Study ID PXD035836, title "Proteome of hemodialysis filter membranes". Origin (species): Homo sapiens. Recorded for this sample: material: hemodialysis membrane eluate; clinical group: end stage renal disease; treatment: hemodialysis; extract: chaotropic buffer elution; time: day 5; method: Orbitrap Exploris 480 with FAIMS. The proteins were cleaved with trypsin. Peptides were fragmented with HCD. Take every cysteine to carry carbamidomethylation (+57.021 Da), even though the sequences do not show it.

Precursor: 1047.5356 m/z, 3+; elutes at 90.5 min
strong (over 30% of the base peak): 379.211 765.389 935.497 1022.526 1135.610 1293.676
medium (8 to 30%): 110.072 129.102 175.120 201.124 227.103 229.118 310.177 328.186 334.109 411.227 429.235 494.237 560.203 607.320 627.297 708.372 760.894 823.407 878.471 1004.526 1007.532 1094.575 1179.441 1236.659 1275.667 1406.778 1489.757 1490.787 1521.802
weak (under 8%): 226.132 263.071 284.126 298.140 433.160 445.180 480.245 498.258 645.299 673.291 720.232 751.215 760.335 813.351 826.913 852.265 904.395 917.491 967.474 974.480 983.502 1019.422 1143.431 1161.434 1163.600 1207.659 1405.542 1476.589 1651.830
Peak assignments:
- 823.407: y_7
- 1007.532: y_9
- 1094.575: y_10
- 1207.659: y_11
- 1489.757: y_14
- 760.894: b_15²⁺
- 1651.830: b_16
- 967.474: b_19²⁺
- 129.102: y_1-H2O
- 110.072: Imm-H
Best hit: KVADALTNAVAHVDDMPNALSALSDLH(+15.99)AHK (15%); else KVADALTNAVAHVDDMPNALSALSDLHAH(+15.99)K (15%)
The fragments leave the site open.